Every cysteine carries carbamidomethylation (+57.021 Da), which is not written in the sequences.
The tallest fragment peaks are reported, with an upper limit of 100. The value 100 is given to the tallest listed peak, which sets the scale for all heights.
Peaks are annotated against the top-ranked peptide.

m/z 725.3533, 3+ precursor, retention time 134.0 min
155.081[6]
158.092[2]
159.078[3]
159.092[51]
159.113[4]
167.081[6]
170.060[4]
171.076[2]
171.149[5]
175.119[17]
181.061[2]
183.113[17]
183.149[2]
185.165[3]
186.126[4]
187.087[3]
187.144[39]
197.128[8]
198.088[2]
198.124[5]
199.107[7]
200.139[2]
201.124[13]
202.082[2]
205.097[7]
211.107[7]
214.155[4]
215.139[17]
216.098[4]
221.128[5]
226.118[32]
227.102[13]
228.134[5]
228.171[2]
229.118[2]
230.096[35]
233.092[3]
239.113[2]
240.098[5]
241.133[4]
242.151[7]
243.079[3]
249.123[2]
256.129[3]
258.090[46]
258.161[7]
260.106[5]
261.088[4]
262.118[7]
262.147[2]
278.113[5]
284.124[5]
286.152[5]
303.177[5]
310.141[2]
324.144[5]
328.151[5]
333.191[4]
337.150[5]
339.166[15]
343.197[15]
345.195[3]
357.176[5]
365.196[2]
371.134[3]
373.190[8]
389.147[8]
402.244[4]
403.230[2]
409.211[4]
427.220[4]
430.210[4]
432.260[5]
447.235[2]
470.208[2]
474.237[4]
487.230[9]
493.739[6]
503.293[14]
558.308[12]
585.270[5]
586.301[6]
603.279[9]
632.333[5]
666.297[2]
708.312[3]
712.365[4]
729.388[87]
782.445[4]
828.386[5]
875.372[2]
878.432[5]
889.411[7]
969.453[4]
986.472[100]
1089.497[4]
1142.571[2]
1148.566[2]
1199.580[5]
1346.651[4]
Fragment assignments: y1 +R (175.119); y2 +Q (303.177); y3 +V (402.244); y4 +T (503.293); y5 +E (632.333); y6 +P (729.388); y6(2+) (365.196); y7 +C (889.411); y8 +P (986.472); y8(2+) (493.739); y10 +GV (1142.571); y11 +G (1199.580); y12 +F (1346.651); b2 +TI (215.139); b3 +Q (343.197); b4 +M (474.237); b5 +E (603.279); b7 +PQ (828.386); b10 +FGG (1089.497); y1-NH3 (158.092); y2-NH3 (286.152); y6-NH3 (712.365); y8-NH3 (969.453); b2-H2O (197.128); b5-H2O (585.270); a2 (187.144); int. TV-H2O (183.113); int. PQ-CO (198.124); int. EP-CO (199.107); int. VQ-CO (200.139); int. TV (201.124); int. FG (205.097); int. IQ-CO (214.155); int. PQ (226.118); int. EP (227.102); int. VQ (228.134); int. PC-CO (230.096); int. IQ (242.151); int. ME-H2O (243.079); int. PC (258.090); int. QM (260.106); int. ME (261.088); int. FGG (262.118); int. PET-H2O (310.141); int. PET (328.151); int. IQM (373.190); int. QME (389.147); int. PETV (427.220); int. PQFG (430.210); int. PQFGG (487.230); int. PQFGGV (586.301)
Peptide call: TIQMEPQFGGVPCPETVQR [99%]
Modified residues: only the fixed ones
Precursor error: +3.9 ppm
Explained intensity: 73%
Residues whose order the peaks leave open: T1-I2, P6-Q7

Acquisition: Sample from Mus musculus. The proteins were cleaved with trypsin. Instrument: Q Exactive, HCD.